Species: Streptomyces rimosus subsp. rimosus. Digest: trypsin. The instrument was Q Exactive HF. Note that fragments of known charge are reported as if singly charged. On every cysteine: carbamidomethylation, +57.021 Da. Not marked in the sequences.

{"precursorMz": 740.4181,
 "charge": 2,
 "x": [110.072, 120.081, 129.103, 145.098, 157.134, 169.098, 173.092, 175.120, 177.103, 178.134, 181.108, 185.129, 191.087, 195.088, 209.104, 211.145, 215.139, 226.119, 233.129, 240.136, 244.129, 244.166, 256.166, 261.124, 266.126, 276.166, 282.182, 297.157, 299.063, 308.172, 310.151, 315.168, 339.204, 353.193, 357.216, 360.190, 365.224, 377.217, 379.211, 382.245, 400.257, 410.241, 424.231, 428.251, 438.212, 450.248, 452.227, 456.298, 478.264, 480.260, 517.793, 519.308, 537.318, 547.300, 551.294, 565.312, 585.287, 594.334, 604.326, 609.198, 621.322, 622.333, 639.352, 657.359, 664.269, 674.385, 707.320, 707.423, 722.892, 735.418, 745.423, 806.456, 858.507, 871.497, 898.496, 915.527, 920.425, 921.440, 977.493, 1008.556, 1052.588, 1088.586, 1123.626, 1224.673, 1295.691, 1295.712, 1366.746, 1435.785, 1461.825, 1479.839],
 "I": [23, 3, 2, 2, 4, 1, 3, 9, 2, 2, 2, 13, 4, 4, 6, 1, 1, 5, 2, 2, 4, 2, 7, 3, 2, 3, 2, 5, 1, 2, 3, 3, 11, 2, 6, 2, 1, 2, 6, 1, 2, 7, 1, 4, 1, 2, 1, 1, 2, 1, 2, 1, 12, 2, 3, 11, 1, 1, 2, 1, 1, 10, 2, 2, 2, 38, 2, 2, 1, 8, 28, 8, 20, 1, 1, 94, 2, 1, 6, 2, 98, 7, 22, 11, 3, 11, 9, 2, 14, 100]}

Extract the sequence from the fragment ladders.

The 2+ precursor at m/z 740.4181 corresponds to a neutral mass of 1478.822 Da.

y series, C-terminal end first, starting from the mass of water plus a proton (19.018):
y1 175.120: +156.102 = R
y2 276.166: +101.046 = T
y3 377.217: +101.051 = T
y4 478.264: +101.047 = T
y6 674.385: +196.121 = maybe P + V; order not shown
y7 745.423: +71.038 = A
y8 858.507: +113.084 = L/I
y9 915.527: +57.020 = G
y10 1052.588: +137.061 = H
y11 1123.626: +71.038 = A
y12 1224.673: +101.047 = T
y13 1295.712: +71.039 = A
y14 1366.746: +71.034 = A
Remaining mass between the last y ion and MH+: 113.08 = L/I

b ladder, read from the N-terminal end, beginning with a proton (1.007):
b2 185.129: +184.122 = maybe A + L/I; order not shown
b3 256.166: +71.037 = A
b4 357.216: +101.050 = T
b5 428.251: +71.035 = A
b6 565.312: +137.061 = H
b7 622.333: +57.021 = G
b8 735.418: +113.085 = L/I
b9 806.456: +71.038 = A

Partial sequence: LAATAHGLA<gap 196.121>TTTR. L is written for L/I.

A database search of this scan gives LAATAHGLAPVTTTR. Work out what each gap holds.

196.121: PV, 196.121 by calculation
Calculated mass 1478.821 Da; observed 1478.822 Da.

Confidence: very strong, 99%
Assignments:
| m/z | ion |
|---|---|
| 110.072 | H immonium |
| 145.098 | AT-CO internal |
| 157.134 | a_2 |
| 169.098 | AP internal |
| 173.092 | AT internal |
| 175.120 | y_1 |
| 181.108 | AH-CO internal |
| 185.129 | b_2 |
| 195.088 | HG internal |
| 209.104 | AH internal |
| 226.119 | AAT-H2O internal |
| 244.129 | AAT internal |
| 256.166 | b_3 |
| 266.126 | AHG internal |
| 276.166 | y_2 |
| 282.182 | LAP internal |
| 308.172 | HGL internal |
| 310.151 | TAH internal |
| 315.168 | AATA internal |
| 339.204 | b_4-H2O |
| 357.216 | b_4 |
| 360.190 | y_3-NH3 |
| 377.217 | y_3 |
| 379.211 | AHGL internal |
| 400.257 | a_5 |
| 410.241 | b_5-H2O |
| 428.251 | b_5 |
| 478.264 | y_4 |
| 517.793 | y_10-H2O 2+ |
| 537.318 | a_6 |
| 547.300 | b_6-H2O |
| 565.312 | b_6 |
| 594.334 | a_7 |
| 604.326 | b_7-H2O |
| 622.333 | b_7 |
| 639.352 | y_13-H2O 2+ |
| 657.359 | y_6-NH3 |
| 674.385 | y_6 |
| 707.423 | a_8 |
| 735.418 | b_8 |
| 745.423 | y_7 |
| 806.456 | b_9 |
| 858.507 | y_8 |
| 898.496 | y_9-NH3 |
| 915.527 | y_9 |
| 1052.588 | y_10 |
| 1123.626 | y_11 |
| 1224.673 | y_12 |
| 1295.712 | y_13 |
| 1366.746 | y_14 |
| 1479.839 | prec |